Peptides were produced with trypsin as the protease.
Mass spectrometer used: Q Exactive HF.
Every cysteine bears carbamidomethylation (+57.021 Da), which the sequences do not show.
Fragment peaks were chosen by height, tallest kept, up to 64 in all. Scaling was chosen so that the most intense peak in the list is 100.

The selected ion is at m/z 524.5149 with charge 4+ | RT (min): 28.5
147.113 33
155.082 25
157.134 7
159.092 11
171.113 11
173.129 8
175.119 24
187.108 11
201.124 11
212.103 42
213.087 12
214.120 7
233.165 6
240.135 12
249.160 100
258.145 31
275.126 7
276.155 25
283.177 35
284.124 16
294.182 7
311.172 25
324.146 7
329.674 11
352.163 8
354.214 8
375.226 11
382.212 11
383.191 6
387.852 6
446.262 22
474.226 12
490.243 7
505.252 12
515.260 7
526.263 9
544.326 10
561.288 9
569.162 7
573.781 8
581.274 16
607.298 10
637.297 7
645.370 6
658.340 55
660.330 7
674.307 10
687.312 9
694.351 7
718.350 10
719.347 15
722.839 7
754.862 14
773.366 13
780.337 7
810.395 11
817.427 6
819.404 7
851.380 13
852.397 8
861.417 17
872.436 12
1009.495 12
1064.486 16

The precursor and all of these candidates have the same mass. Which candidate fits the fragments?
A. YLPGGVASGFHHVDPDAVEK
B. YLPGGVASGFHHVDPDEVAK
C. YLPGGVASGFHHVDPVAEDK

A, i.e. YLPGGVASGFHHVDPDAVEK. Matched b and y ions by option: 16 for A, 13 for B and 12 for C.

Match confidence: confident
Explained peaks:
y1: 147.113
y2: 276.155
y3: 375.226
y4: 446.262
y5: 561.288
y6: 658.340
y6++: 329.674
y7: 773.366
y8: 872.436
y9: 1009.495
y9++: 505.252
y10++: 573.781
y14++: 754.862
y17++: 861.417
b14++: 719.347
b18+++: 607.298
y2-H2O: 258.145
a2: 249.160
int(PG): 155.082
int(VA): 171.113
int(PGG): 212.103
int(DP): 213.087
int(GGV): 214.120
int(HH): 275.126
int(PDA): 284.124
int(PGGV): 311.172
int(HVD): 352.163
int(PGGVA): 382.212
int(PDAV): 383.191